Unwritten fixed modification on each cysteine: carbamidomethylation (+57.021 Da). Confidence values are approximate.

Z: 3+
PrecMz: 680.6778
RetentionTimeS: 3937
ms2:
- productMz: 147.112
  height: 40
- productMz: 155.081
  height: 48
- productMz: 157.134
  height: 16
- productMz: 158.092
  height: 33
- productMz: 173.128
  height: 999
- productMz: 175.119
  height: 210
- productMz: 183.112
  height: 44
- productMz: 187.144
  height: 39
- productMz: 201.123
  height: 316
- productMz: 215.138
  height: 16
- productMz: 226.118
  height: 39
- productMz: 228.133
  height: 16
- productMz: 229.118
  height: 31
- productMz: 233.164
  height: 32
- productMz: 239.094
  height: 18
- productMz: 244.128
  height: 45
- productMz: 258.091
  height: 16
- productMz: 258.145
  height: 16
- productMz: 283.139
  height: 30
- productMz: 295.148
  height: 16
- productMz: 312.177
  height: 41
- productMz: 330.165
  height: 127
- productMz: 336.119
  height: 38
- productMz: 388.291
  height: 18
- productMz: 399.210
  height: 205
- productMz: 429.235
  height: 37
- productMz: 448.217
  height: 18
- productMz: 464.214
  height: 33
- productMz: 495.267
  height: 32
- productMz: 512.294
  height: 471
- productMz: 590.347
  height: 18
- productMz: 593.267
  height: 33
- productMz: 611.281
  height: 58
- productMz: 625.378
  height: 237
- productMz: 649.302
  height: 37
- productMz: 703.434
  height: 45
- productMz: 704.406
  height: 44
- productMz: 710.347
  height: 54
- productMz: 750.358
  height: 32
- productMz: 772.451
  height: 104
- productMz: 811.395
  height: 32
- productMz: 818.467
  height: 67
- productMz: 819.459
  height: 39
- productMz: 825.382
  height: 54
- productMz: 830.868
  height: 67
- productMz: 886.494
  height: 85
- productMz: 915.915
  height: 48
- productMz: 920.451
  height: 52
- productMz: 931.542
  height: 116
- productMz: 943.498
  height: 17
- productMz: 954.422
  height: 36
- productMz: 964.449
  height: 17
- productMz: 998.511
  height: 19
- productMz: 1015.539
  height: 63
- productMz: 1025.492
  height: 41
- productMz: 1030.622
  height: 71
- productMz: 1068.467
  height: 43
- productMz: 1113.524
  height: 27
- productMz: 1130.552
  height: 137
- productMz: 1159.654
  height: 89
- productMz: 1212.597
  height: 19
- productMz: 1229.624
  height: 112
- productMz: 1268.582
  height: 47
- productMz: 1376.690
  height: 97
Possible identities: {"SIYGDKFVDENFILSHR": "very strong, 99%"}
Theoretical neutral mass: 2039.0112 Da
Bond coverage: 12 of 16
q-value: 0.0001
Protein: Peptidyl-prolyl cis-trans isomerase (DPMN_112725, A0A9D4KH20)
Observed mass: 2039.012 Da
Order taken from the database: S1-I2, Y3-K6
Fragment annotation: a2+ at 173.128 | y4+ at 512.294 | b2+ at 201.123 | y5+ at 625.378 | y1+ at 175.119 | y3+ at 399.210 | y9+ at 1130.552 | y10+ at 1229.624 | y6+ at 772.451 | y11+ at 1376.690 | y7+ at 886.494 | y8+ at 1015.539 | y15++ at 920.451 | b11+ at 1268.582 | internal DK at 244.128 | b2-H2O+ at 183.112 | y2+ at 312.177 | b9+ at 1025.492 | internal YGD at 336.119 | y1-NH3+ at 158.092 | internal YGDK at 464.214 | y4-NH3+ at 495.267 | b7+ at 811.395 | y9-NH3+ at 1113.524 | y8-NH3+ at 998.511 | y10-NH3+ at 1212.597 | internal GDKF at 448.217 | y2-NH3+ at 295.148

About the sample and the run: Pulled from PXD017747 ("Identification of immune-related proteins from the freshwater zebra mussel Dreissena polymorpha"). Sample origin: Dreissena polymorpha. Digestion protease: trypsin. MS instrument: Q Exactive HF.